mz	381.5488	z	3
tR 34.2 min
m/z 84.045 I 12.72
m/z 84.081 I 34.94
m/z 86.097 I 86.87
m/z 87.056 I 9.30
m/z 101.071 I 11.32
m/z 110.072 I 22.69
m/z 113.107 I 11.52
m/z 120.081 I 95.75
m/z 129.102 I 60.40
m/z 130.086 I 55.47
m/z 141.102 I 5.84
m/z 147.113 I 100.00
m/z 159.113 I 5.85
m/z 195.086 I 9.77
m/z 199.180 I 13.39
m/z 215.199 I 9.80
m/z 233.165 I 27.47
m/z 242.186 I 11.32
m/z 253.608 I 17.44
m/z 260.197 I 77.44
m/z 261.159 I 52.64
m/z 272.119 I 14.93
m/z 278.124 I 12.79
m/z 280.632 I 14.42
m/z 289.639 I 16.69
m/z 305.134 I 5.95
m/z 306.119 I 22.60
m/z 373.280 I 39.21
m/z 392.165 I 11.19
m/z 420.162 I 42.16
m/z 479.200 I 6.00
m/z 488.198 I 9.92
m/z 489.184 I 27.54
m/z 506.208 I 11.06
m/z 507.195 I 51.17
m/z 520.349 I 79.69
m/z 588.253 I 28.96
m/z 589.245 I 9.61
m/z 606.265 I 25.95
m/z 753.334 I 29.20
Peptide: QGHNSVFLIK (90%)
Modifications: none
Chemical formula: C52H83N15O14
Monoisotopic mass: 1141.6244 Da
Precursor mass error: +0.2 ppm
Cleavages seen: 4 of 9
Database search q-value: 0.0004
From protein: Hemopexin (HPX, P02790)
Protein positions: 103-112
Explained peaks:
84.045 imm(Q-NH3)
84.081 imm(K-NH3)
86.097 imm(L/I)
87.056 imm(N)
101.071 a1
110.072 imm(H)
120.081 imm(F)
129.102 y1-H2O
130.086 y1-NH3
147.113 y1
195.086 internal GH
233.165 internal FL-CO
242.186 y2-H2O
253.608 b5-H2O++
260.197 y2
261.159 internal FL
305.134 b3-H2O
306.119 b3-NH3
373.280 y3
420.162 b4-NH3
506.208 b5-H2O
507.195 b5-NH3
520.349 y4
606.265 b6-NH3
753.334 b7-NH3

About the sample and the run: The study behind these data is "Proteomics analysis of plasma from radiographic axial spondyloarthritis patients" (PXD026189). The sample derives from Homo sapiens. Conditions of this sample: material: depleted plasma; time: baseline; treatment: none (pre-treatment); clinical group: axial spondyloarthritis, non-responder. For digestion, trypsin was used. Recorded on Q Exactive HF.